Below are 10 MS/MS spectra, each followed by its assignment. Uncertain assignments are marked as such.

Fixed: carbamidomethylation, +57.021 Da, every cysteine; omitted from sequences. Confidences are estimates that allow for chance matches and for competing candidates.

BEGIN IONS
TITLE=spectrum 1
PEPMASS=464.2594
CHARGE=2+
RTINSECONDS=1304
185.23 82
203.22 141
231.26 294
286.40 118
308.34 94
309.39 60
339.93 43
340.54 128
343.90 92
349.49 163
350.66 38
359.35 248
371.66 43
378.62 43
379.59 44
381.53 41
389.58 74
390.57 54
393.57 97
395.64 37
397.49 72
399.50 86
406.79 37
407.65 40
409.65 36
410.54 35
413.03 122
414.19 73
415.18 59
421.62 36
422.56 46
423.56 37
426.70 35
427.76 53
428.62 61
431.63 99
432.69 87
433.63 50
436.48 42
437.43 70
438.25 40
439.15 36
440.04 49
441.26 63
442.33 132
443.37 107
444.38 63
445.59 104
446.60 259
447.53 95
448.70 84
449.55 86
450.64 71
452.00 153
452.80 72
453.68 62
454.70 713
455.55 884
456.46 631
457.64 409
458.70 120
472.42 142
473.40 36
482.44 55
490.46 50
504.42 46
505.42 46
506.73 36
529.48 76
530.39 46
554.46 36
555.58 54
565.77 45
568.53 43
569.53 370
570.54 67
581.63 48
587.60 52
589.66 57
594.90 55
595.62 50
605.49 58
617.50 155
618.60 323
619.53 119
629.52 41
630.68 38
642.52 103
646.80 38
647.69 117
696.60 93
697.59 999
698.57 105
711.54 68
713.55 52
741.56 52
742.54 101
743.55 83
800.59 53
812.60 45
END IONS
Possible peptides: {"TEQLGLTR[Label:13C(6)15N(4)]": "secure"}
Peak assignments: {"185.23": "y1 +R[Label:13C(6)15N(4)]", "286.40": "y2 +T", "399.50": "y3 +L", "456.46": "y4 +G", "569.53": "y5 +L", "697.59": "y6 +Q", "349.49": "y6++", "231.26": "b2 +TE", "359.35": "b3 +Q", "472.42": "b4 +L", "529.48": "b5 +G", "642.52": "b6 +L", "203.22": "a2", "455.55": "prec-H2O++", "473.40": "b4 isotope", "570.54": "y5 isotope", "698.57": "y6 isotope"}

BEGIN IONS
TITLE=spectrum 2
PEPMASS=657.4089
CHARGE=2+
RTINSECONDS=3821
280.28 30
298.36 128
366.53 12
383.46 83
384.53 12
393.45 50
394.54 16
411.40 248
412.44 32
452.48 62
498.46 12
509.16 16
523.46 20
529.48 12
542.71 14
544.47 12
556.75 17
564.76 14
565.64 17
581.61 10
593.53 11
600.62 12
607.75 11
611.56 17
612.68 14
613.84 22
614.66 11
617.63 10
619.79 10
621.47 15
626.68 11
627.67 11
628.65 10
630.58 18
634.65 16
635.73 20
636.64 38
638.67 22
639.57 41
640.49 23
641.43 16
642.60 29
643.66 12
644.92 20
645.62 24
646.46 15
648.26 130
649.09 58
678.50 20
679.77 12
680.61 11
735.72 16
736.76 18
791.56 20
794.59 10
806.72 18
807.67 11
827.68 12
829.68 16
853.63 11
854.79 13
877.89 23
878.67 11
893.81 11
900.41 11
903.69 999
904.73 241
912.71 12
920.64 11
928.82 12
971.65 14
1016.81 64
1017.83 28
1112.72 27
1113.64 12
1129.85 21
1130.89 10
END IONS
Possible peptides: {"SPLLPAVLEGLAK[Label:13C(6)]": "secure"}
Peak assignments: {"636.64": "y6", "903.69": "y9 +PAV", "452.48": "y9++", "1016.81": "y10 +L", "1129.85": "y11 +L", "298.36": "b3 +SPL", "411.40": "b4 +L", "791.56": "b8", "280.28": "b3-H2O", "393.45": "b4-H2O", "383.46": "a4", "648.26": "prec-H2O++", "394.54": "b4-H2O isotope", "412.44": "b4 isotope", "904.73": "y9 isotope", "1017.83": "y10 isotope", "1130.89": "y11 isotope"}

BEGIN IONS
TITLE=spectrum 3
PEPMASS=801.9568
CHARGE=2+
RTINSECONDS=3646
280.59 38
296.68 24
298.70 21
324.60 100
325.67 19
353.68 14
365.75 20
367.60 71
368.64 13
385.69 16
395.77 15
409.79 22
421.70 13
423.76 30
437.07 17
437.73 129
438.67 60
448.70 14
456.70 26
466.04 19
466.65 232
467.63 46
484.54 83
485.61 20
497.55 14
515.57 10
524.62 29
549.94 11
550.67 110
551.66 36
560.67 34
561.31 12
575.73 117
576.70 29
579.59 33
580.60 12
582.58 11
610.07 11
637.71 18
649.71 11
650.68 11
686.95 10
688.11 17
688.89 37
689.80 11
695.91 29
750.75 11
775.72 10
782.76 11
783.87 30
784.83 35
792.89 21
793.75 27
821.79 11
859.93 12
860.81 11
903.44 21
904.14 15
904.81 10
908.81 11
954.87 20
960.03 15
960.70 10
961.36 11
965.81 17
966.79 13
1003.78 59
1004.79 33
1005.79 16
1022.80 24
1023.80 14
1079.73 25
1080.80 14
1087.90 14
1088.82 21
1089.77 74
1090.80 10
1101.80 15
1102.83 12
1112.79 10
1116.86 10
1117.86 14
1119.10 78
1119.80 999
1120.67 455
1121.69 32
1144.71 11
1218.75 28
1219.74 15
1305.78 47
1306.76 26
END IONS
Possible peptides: {"SPISVPGGSALISNLGK[Label:13C(6)]": "secure"}
Peak assignments: {"437.73": "y4", "524.62": "y5 +S", "1022.80": "y11", "1119.80": "y12 +P", "560.67": "y12++", "1218.75": "y13 +V", "1305.78": "y14 +S", "484.54": "b5", "1079.73": "b12", "466.65": "b5-H2O", "467.63": "b5-H2O isotope", "485.61": "b5 isotope", "1023.80": "y11 isotope", "1080.80": "b12 isotope", "1120.67": "y12 isotope", "1219.74": "y13 isotope", "1306.76": "y14 isotope"}

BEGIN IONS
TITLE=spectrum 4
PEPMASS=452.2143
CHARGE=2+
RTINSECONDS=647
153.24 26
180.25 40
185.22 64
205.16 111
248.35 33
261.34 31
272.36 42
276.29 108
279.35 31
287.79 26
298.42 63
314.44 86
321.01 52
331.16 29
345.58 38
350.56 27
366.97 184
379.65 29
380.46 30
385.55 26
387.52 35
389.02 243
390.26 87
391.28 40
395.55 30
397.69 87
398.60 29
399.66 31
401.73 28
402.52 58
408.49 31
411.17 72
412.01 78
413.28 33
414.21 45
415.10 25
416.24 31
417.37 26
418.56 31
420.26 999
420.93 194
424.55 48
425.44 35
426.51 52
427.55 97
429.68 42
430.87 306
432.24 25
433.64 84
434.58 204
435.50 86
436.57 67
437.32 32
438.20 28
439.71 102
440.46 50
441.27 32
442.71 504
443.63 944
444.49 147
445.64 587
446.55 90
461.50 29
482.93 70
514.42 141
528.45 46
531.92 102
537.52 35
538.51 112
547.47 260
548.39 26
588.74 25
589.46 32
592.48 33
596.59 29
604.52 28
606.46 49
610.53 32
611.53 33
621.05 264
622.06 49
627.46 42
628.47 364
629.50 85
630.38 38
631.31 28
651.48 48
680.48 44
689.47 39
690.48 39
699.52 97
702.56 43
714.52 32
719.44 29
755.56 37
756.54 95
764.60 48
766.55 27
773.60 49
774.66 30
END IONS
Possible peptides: {"M[Oxidation]GANSLER[Label:13C(6)15N(4)]": "secure"}
Peak assignments: {"185.22": "y1 +R[Label:13C(6)15N(4)]", "314.44": "y2 +E", "514.42": "y4 +SL", "628.47": "y5 +N", "699.52": "y6 +A", "756.54": "y7 +G", "205.16": "b2 +M[Oxidation]G", "276.29": "b3 +A", "719.44": "b7", "443.63": "prec-H2O++", "629.50": "y5 isotope"}

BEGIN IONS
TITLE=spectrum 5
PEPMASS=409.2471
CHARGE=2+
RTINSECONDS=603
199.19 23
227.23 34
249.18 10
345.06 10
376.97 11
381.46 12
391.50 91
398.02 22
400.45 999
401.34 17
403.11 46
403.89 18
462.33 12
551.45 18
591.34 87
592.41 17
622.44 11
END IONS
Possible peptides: {"EHTALLK[Label:13C(6)]": "outside chance"}
Peak assignments: {"400.45": "prec-H2O++"}

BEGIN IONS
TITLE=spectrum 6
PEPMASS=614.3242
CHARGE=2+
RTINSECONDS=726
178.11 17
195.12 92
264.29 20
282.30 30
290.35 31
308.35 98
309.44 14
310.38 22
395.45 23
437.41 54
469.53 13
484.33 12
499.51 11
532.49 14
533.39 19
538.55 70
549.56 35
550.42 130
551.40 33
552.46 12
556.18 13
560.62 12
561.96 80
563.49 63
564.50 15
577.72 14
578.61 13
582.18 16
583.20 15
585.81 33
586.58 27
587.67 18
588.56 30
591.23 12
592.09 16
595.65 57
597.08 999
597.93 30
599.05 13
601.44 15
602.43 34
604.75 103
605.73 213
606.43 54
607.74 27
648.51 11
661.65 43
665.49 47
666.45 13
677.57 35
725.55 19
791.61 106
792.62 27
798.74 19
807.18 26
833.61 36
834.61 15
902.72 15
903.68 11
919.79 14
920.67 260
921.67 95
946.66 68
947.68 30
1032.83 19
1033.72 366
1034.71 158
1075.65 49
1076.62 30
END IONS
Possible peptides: {"GHLENNPALEK[Label:13C(6)]": "secure"}
Peak assignments: {"282.30": "y2 +EK[Label:13C(6)]", "395.45": "y3 +L", "563.49": "y5 +PA", "677.57": "y6 +N", "791.61": "y7 +N", "920.67": "y8 +E", "1033.72": "y9 +L", "195.12": "b2 +GH", "308.35": "b3 +L", "437.41": "b4 +E", "551.40": "b5 +N", "665.49": "b6 +N", "833.61": "b8 +PA", "946.66": "b9 +L", "1075.65": "b10 +E", "264.29": "y2-H2O", "290.35": "b3-H2O", "605.73": "prec-H2O++", "552.46": "b5 isotope", "564.50": "y5 isotope", "666.45": "b6 isotope", "792.62": "y7 isotope", "834.61": "b8 isotope", "921.67": "y8 isotope", "947.68": "b9 isotope", "1034.71": "y9 isotope", "1076.62": "b10 isotope"}

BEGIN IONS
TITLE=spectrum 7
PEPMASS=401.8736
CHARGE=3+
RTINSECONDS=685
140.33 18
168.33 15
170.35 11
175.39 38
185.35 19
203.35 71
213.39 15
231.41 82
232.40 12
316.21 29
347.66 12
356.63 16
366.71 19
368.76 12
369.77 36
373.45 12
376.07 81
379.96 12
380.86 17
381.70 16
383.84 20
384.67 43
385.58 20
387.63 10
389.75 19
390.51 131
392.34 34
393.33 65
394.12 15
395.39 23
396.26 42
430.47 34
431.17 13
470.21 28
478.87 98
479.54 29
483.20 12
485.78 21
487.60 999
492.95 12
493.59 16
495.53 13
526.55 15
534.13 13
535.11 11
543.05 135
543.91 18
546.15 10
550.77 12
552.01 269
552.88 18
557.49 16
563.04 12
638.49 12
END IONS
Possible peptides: {"TENNDHINLK[Label:13C(6)]": "probable"}
Peak assignments: {"430.47": "y7++", "487.60": "y8++ +N", "552.01": "y9++ +E", "543.05": "y9-H2O++"}

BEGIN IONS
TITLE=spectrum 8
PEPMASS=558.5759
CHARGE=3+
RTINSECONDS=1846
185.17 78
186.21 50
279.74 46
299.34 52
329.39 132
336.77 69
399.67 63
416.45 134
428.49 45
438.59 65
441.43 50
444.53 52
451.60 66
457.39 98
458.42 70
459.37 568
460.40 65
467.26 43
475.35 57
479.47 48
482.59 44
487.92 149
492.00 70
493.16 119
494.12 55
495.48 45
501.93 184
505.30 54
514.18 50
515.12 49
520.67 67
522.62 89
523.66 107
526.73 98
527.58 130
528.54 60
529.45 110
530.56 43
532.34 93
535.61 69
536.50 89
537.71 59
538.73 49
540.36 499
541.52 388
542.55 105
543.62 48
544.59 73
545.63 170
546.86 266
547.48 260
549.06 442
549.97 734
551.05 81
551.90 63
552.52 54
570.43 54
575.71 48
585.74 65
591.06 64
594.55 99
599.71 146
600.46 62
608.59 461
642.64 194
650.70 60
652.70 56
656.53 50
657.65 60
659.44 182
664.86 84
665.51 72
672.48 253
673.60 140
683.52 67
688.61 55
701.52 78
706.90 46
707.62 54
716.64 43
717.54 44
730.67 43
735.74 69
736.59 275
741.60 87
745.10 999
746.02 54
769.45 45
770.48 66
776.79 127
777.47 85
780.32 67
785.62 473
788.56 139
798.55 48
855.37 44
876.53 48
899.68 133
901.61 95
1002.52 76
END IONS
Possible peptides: {"NACDHLSGFNVCNR[Label:13C(6)15N(4)]": "secure"}
Peak assignments: {"185.17": "y1 +R[Label:13C(6)15N(4)]", "459.37": "y3 +CN", "672.48": "y5 +NV", "876.53": "y7 +GF", "664.86": "y11++", "745.10": "y12++ +C", "855.37": "b8", "1002.52": "b9 +F", "501.93": "b9++", "608.59": "b11++ +NV", "540.36": "y4-H2O", "549.97": "b10-H2O++", "460.40": "y3 isotope", "673.60": "y5 isotope"}

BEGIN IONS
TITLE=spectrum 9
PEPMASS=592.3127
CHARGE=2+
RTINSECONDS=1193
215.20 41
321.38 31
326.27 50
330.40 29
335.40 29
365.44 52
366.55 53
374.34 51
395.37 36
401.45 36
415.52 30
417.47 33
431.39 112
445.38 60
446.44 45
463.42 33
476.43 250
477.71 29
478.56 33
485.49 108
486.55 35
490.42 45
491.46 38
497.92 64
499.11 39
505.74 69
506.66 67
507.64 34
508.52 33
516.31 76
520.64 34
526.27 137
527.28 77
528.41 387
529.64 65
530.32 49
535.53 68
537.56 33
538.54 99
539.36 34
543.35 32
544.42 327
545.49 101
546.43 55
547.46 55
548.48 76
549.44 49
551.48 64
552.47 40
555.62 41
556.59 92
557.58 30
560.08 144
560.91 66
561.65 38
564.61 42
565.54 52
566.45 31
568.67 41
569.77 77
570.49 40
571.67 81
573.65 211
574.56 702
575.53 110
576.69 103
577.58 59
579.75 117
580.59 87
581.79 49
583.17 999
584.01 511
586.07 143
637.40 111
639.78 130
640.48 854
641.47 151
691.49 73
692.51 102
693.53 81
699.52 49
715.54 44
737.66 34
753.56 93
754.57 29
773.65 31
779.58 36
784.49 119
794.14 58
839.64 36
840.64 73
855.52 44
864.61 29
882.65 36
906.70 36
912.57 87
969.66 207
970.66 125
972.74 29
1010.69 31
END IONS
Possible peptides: {"ITSEIPQTER[Label:13C(6)15N(4)]": "secure"}
Peak assignments: {"543.35": "y4", "640.48": "y5 +P", "753.56": "y6 +I", "882.65": "y7 +E", "969.66": "y8 +S", "485.49": "y8++", "215.20": "b2 +IT", "431.39": "b4 +SE", "544.42": "b5 +I", "864.61": "y7-H2O", "476.43": "y8-H2O++", "583.17": "prec-H2O++", "545.49": "b5 isotope", "754.57": "y6 isotope", "970.66": "y8 isotope"}

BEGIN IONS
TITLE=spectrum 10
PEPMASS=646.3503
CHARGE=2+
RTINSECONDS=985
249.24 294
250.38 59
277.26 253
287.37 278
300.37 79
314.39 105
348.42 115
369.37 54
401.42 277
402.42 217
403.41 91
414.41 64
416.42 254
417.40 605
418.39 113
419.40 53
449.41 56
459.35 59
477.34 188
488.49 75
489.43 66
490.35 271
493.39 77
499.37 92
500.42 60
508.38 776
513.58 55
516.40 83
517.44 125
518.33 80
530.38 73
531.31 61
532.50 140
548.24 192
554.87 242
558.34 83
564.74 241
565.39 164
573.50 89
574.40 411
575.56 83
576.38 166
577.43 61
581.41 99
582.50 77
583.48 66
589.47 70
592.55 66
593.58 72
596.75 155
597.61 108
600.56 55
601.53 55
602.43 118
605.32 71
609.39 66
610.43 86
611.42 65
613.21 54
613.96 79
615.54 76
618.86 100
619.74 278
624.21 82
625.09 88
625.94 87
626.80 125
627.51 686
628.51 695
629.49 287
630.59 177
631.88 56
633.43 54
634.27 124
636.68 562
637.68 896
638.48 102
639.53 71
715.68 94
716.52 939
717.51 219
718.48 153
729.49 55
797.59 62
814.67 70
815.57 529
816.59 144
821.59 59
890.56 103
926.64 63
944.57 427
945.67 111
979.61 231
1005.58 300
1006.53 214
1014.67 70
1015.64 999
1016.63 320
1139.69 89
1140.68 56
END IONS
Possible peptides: {"YLAEVAAGDDK[Label:13C(6)]K[Label:13C(6)]": "secure"}
Peak assignments: {"287.37": "y2 +K[Label:13C(6)]K[Label:13C(6)]", "517.44": "y4 +DD", "574.40": "y5 +G", "716.52": "y7 +AA", "815.57": "y8 +V", "944.57": "y9 +E", "1015.64": "y10 +A", "508.38": "y10++", "277.26": "b2 +YL", "348.42": "b3 +A", "477.34": "b4 +E", "576.38": "b5 +V", "890.56": "b9", "1005.58": "b10 +D", "1139.69": "b11 +K[Label:13C(6)]", "797.59": "y8-H2O", "926.64": "y9-H2O", "459.35": "b4-H2O", "558.34": "b5-H2O", "249.24": "a2", "449.41": "a4", "499.37": "y4-H2O or y10-H2O++", "637.68": "prec-H2O++", "575.56": "y5 isotope", "577.43": "b5 isotope", "717.51": "y7 isotope", "816.59": "y8 isotope", "945.67": "y9 isotope", "1006.53": "b10 isotope", "1016.63": "y10 isotope", "1140.68": "b11 isotope"}

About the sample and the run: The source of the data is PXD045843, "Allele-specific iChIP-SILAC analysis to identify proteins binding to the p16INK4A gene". Species sampled: Homo sapiens. The sample: strain: HCT116; material: cells; treatment: anti-FLAG immunoprecipitation (iChIP of p16INK4A locus). The peptides come from proteins digested with trypsin. Instrument: LTQ Orbitrap Velos; fragmentation: CID. MS2 resolution: low (0.5 m/z tolerance).